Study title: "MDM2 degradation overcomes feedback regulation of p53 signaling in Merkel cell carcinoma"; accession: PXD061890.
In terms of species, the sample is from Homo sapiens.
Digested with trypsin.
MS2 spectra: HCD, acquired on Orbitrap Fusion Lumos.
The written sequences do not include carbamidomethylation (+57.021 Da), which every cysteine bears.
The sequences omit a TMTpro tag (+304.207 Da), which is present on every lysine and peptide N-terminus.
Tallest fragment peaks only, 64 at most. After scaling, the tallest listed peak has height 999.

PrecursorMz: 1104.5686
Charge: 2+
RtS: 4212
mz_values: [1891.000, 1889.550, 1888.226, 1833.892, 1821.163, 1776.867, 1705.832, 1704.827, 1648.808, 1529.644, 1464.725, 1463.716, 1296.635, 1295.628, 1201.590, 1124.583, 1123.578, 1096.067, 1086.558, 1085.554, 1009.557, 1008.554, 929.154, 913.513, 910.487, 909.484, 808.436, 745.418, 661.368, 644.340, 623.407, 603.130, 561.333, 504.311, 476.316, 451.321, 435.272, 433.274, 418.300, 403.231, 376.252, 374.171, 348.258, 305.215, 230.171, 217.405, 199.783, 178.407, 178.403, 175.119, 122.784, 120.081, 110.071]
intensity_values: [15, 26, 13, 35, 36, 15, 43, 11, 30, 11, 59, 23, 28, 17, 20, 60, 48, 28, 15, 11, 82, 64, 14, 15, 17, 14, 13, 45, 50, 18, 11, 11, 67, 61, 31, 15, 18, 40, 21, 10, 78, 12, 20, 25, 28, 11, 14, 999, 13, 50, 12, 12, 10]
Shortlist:
#1 AGAGPSPAGDDVTFPEFLR (0.99)
Chemical formula: C93[13C]7H151N23[15N]2O31
Theoretical neutral mass: 2207.1183 Da
Bonds covered: 13 of 18
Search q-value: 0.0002
Species: Homo sapiens
Precursor neutral mass: 2207.123 Da
Residues the ladder does not order: P5-S6, P7-A8, G9-D10, P15-E16, F17-L18
Annotated peaks:
| m/z | ion |
|---|---|
| 175.119 | y1 |
| 435.272 | y3 |
| 661.368 | y5 |
| 808.436 | y6 |
| 909.484 | y7 |
| 1008.554 | y8 |
| 1123.578 | y9 |
| 1295.628 | y11 |
| 1463.716 | y13 |
| 1704.827 | y16 |
| 376.252 | b1 |
| 433.274 | b2 |
| 504.311 | b3 |
| 561.333 | b4 |
| 745.418 | b6 |
| 913.513 | b8 |
| 1085.554 | b10 |
| 644.340 | y5-NH3 |
| 348.258 | a1 |
| 476.316 | a3 |
| 374.171 | int FPE |
| 120.081 | imm(F) |
| 305.215 | tag ion |
| 1086.558 | b10 13C |
| 1124.583 | y9 13C |